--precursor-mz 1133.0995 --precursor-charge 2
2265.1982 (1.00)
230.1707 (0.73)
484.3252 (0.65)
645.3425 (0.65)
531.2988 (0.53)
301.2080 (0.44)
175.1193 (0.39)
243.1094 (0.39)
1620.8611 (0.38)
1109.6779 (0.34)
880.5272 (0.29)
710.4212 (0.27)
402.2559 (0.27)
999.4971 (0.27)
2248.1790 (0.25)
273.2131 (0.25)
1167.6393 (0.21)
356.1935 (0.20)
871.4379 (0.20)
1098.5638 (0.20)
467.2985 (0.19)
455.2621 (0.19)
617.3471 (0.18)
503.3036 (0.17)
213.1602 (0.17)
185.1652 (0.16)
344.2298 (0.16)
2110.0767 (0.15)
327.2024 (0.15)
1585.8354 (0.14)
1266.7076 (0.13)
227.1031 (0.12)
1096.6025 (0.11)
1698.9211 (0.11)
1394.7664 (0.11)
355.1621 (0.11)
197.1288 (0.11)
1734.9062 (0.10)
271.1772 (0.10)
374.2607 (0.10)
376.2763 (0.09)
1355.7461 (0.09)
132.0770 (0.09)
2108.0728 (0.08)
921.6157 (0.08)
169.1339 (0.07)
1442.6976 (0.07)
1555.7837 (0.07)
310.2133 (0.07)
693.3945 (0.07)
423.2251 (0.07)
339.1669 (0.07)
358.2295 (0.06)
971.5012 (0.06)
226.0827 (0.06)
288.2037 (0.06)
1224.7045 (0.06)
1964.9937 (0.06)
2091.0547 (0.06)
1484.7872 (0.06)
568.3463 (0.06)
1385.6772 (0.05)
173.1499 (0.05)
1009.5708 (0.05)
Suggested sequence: (tmt)-ATENPEQVASEGLPEPVLR
Match probability: 99%
Modifications: a TMT 6/10/11-plex tag on the N-terminus | Calculated mass: 2264.1851 Da | Matched intensity: 76% | From protein: Large ribosomal subunit protein uL4m (MRPL4, Q9BYD3) | Taxon: Homo sapiens | Precursor neutral mass: 2264.184 Da
Interpreted peaks: int(PV-CO) 169.1339 | y1 175.1193 | int(VL-CO) 185.1652 | int(PV) 197.1288 | int(VL) 213.1602 | int(PE) 227.1031 | intact tag 230.1707 | y2-NH3 271.1772 | a1 273.2131 | y2 288.2037 | b1 301.2080 | int(PVL) 310.2133 | int(PEQ) 355.1621 | a2 374.2607 | b2 402.2559 | int(PEPV) 423.2251 | y4-NH3 467.2985 | y4 484.3252 | a3 503.3036 | b3 531.2988 | a4 617.3471 | b4 645.3425 | y6-NH3 693.3945 | y6 710.4212 | b6 871.4379 | y8 880.5272 | a7 971.5012 | b7 999.4971 | y9 1009.5708 | y10 1096.6025 | b8 1098.5638 | y11 1167.6393 | y12 1266.7076 | b11 1385.6772 | y13 1394.7664 | b12 1442.6976 | b13 1555.7837 | y15 1620.8611 | y16 1734.9062 | y18 1964.9937 | precursor 2265.1982

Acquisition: Source species: Homo sapiens. Sample conditions: strain: iPSC line with NKX2-1 GFP and SFTPC tdTomato reporters; material: iPSC-derived alveolar epithelial type 2 cells; genotype: doxycycline-inducible KRAS G12D in AAVS1; extract: whole proteome; tmt mix: doxycycline vs vehicle. Protease for the digest: trypsin. Instrument = Q Exactive HF-X. Multiply charged fragments may be listed at their singly charged m/z, since the data were charge-deconvoluted.